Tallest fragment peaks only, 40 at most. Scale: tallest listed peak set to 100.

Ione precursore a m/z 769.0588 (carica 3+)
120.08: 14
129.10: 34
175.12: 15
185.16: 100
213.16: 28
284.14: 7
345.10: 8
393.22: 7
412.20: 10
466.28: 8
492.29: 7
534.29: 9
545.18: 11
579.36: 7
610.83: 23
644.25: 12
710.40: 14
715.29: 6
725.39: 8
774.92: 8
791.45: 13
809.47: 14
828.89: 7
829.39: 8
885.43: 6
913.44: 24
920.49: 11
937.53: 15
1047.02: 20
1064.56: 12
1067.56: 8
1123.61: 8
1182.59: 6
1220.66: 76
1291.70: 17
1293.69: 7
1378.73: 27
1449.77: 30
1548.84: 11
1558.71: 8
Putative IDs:
1. IVGGDDAEVASAPWQVMLYKR, very strong, 99%
Modifications: none
Chemical formula: C103H161N27O31S
Calculated monoisotopic mass: 2304.1573 Da
Precursor mass error: -1.2 ppm
Intensity explained: 70%
Species: Dicentrarchus labrax
Order not fixed by the main ion series: I1-V2, G3-E8, Y19-K20
Interpreted peaks:
  185.16 a2
  1220.66 y9
  1449.77 y12
  213.16 b2
  1378.73 y11
  610.83 y9 2+
  1047.02 y19 2+
  1291.70 y10
  937.53 y7
  175.12 y1
  809.47 y6
  710.40 y5
  920.49 y7-NH3
  1548.84 y13
  412.20 int(PWQ)
  725.39 y12 2+
  466.28 y3
  1123.61 y8
  345.10 int(GGDD)
  774.92 y13 2+
  284.14 int(PW)
  579.36 y4
Likely interfering peptide: KYELLVDMEDFEGNKVFAR [z=3] - y3 393.22, y4 492.29, b4 534.29, y7 791.45, y9 1067.56, y10 1182.59

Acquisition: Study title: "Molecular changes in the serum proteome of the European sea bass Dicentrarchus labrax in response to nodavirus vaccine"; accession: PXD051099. The sample was taken from Dicentrarchus labrax. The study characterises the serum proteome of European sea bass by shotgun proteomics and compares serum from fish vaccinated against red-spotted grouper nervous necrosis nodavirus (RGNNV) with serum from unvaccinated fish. Experimental condition: material: blood serum. Protein digestion was performed with trypsin. Spectrometer: Orbitrap Exploris 480.